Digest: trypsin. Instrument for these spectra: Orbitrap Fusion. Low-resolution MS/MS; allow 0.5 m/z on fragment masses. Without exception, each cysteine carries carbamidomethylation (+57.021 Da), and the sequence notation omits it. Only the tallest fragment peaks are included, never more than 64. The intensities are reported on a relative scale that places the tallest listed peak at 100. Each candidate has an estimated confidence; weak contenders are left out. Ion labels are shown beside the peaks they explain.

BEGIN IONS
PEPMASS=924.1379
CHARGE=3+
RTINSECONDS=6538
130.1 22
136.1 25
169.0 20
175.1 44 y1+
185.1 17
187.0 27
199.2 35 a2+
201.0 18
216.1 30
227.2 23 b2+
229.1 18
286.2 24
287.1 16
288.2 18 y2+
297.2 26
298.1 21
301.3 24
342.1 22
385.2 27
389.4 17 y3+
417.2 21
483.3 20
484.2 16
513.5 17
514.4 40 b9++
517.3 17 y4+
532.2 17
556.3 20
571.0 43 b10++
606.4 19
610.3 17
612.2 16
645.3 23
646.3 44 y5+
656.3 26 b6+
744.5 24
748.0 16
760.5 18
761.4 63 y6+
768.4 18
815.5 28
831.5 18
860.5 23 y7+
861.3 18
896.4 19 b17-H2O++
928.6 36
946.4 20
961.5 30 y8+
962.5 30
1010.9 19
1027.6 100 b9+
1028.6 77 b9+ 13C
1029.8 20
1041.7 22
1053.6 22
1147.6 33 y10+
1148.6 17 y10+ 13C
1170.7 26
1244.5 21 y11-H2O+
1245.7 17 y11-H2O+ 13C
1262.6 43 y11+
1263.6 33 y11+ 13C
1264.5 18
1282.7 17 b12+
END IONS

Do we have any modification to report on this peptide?
No reportable modification.

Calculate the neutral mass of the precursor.
2769.392 Da, i.e. (m/z − 1.00728) × 3.

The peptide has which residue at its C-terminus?
Arginine, written R.

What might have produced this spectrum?
LLEDGQIEELAALIDGETVDEQTLR (very high, 99%)

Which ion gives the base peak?
m/z 1027.6 represents b9+, namely the first 9 residues (LLEDGQIEE), charge 1+.